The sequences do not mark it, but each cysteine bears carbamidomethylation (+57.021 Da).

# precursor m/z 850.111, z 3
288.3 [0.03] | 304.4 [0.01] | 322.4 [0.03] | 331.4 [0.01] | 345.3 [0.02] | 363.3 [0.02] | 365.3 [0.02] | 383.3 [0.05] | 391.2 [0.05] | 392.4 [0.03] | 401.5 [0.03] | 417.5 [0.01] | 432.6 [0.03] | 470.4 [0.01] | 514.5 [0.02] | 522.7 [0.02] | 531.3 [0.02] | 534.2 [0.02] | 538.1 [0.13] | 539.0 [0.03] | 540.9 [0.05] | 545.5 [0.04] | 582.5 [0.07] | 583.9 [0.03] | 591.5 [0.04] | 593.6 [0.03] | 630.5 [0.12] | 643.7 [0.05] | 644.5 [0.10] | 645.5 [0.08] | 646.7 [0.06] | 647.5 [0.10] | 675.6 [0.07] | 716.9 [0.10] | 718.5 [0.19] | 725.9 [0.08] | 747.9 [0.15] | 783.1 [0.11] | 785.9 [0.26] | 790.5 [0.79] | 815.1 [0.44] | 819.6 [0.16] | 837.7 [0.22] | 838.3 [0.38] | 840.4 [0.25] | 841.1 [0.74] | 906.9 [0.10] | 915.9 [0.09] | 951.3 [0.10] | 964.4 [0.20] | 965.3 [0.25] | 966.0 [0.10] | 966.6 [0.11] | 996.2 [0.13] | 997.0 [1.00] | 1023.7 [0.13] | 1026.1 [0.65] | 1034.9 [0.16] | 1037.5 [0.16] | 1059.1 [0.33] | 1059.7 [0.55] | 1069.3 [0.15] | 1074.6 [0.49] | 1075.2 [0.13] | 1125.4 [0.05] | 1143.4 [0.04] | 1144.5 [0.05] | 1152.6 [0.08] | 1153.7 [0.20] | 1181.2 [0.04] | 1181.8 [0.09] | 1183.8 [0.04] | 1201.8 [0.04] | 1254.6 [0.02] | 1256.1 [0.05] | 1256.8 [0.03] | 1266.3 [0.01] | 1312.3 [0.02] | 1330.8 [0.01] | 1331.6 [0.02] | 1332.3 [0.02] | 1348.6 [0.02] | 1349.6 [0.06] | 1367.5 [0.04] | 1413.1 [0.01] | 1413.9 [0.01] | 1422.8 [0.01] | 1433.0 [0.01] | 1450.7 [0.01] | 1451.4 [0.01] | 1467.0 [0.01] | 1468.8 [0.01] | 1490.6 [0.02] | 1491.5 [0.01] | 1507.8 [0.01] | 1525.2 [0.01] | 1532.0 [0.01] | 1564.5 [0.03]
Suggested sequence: EIGTPIIMHDFLTGGFTANTTLAK (0.99)
Modifications: none; Theoretical neutral mass: 2547.3043 Da; Intensity explained: 33%; Bond coverage: 13 of 23; Measured neutral mass: 2547.311 Da
Fragment ions: y19(2+) at 1026.1, y20(2+) at 1074.6, b20(2+) at 1059.1, b8-H2O at 837.7, y22(2+) at 1153.7, y7 at 718.5, y8 at 819.6, y10 at 1023.7, y6-NH3 at 630.5, b15-H2O(2+) at 783.1, y9 at 966.6, y20(3+) at 716.9, b18(2+) at 951.3, y6 at 647.5, b17(2+) at 915.9, y12 at 1181.8, b13-H2O(2+) at 725.9, b12-H2O(2+) at 675.6, y12-H2O(2+) at 582.5, y21(2+) at 1125.4, b4-H2O at 383.3, y11(2+) at 540.9, y12(2+) at 591.5, y4 at 432.6, b6-H2O at 593.6, b11 at 1254.6, b13 at 1468.8

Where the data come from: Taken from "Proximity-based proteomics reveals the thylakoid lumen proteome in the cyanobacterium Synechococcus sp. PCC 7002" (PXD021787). Organisms in this study: Synechococcus sp. and Picosynechococcus sp. PCC 7002. APEX2 proximity labelling was used to map the thylakoid lumen proteome of the cyanobacterium Synechococcus sp. PCC 7002. Biotinylated proteins from cells expressing lumen-targeted PsbU-APEX2 were compared with those from cells expressing cytoplasmic GFP-APEX2 (two independent samples each) by label-free proteomics. Proteolysis: trypsin. Data were collected on Q Exactive HF-X. Low-resolution MS/MS; allow 0.5 m/z on fragment masses.